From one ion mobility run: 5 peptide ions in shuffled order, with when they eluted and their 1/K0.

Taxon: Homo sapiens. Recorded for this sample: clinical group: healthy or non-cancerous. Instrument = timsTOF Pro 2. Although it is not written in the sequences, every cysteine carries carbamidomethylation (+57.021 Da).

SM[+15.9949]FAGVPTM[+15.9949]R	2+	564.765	20.8	0.833
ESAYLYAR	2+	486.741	20.2	0.800
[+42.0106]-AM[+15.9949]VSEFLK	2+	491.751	61.4	0.810
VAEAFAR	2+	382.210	11.4	0.709
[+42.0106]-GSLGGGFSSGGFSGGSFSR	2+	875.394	63.3	1.145